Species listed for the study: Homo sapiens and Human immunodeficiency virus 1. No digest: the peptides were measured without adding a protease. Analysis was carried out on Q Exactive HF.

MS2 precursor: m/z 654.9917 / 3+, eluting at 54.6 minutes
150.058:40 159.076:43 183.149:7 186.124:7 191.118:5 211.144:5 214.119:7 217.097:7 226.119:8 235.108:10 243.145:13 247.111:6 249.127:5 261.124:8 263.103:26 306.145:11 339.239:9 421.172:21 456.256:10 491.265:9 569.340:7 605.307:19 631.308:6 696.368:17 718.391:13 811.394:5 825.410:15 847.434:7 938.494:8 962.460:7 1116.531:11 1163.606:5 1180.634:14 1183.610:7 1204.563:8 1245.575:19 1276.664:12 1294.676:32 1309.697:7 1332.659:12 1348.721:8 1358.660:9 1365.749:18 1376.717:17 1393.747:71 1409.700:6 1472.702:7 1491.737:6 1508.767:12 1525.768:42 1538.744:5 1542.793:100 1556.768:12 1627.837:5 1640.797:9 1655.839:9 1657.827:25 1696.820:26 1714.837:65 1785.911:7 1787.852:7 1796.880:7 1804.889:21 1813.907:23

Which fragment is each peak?
150.06 (y1); 159.08 (b2); 183.15 (int. PL-CO); 186.12 (int. NV-CO); 211.14 (int. PL); 214.12 (int. NV); 235.11 (int. FD-CO); 243.15 (int. KN); 249.13 (y2); 263.10 (int. FD); 306.15 (b3); 339.24 (int. PLK); 421.17 (b4); 456.26 (int. NKNV); 491.27 (y4); 605.31 (y5); 631.31 (b6); 696.37 (int. PLKNQD); 718.39 (y6); 847.43 (y7); 962.46 (y8); 1116.53 (b10); 1204.56 (y10); 1245.58 (b11); 1332.66 (y11); 1358.66 (b12); 1472.70 (b13); 1525.77 (y13-NH3); 1542.79 (y13); 1640.80 (y14-NH3); 1657.83 (y14); 1696.82 (b15-H2O); 1714.84 (b15); 1785.91 (a16); 1787.85 (y15-NH3); 1796.88 (b16-NH3); 1804.89 (y15); 1813.91 (b16)

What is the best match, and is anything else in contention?
SAFDPLKNQDEINKNVM
Estimated confidence: high, 99%

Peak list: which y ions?
y1, y2, y4, y5, y6, y7, y8, y10, y11, y13, y14 and y15.

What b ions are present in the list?
b2, b3, b4, b6, b10, b11, b12, b13, b15 and b16.